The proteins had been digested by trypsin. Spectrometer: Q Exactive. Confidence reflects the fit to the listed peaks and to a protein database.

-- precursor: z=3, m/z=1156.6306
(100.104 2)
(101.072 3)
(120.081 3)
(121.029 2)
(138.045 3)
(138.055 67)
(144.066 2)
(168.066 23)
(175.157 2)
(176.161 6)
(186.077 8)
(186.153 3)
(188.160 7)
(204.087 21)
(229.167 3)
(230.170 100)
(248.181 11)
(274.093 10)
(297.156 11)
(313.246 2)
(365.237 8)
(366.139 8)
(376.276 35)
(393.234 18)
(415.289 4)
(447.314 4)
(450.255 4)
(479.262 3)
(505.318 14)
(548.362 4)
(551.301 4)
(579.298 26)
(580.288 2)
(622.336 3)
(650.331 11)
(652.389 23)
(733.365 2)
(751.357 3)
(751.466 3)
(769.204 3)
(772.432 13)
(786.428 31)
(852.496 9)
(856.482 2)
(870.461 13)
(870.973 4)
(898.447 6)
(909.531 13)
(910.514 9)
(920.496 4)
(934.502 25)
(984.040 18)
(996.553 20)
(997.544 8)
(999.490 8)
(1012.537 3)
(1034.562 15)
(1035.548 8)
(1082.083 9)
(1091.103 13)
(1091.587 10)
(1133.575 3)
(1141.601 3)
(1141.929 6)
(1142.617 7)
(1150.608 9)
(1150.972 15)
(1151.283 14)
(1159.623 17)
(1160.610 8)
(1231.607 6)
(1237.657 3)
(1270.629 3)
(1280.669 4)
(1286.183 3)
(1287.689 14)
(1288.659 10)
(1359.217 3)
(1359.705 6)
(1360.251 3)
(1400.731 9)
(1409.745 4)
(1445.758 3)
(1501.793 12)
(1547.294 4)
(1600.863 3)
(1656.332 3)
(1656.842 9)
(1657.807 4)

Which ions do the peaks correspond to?
* 376.276 = y1
* 505.318 = y2
* 652.389 = y3
* 751.466 = y4
* 852.496 = y5
* 909.531 = y6
* 996.553 = y7
* 1159.623 = y8
* 1287.689 = y9
* 1501.793 = y11
* 1600.863 = y12
* 393.234 = b1
* 450.255 = b2
* 579.298 = b3
* 650.331 = b4
* 898.447 = b6
* 999.490 = b7
* 786.428 = b11++
* 870.461 = b13++
* 934.502 = b14++
* 984.040 = b15++
* 1034.562 = b16++
* 1091.103 = b17++
* 1359.217 = b22++
* 1141.601 = y8-H2O
* 1270.629 = y9-NH3
* 733.365 = b5-H2O
* 1082.083 = b17-H2O++
* 365.237 = a1
* 551.301 = a3
* 1150.608 = precursor-H2O+++
* 1150.972 = precursor-NH3+++
* 297.156 = PAQ internal
* 415.289 = GK[+229.1629] internal
* 101.072 = immonium Q
* 120.081 = immonium F
* 230.170 = cleaved tag

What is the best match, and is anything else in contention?
[+229.1629]-YGEATFTGTGK[+229.1629]PAQVTIQYSGTVFEK[+229.1629] (very strong)

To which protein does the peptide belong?
Alpha-2-macroglobulin (A2M, A0ABI7YCN6), residues 1254 to 1279.

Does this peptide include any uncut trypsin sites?
None.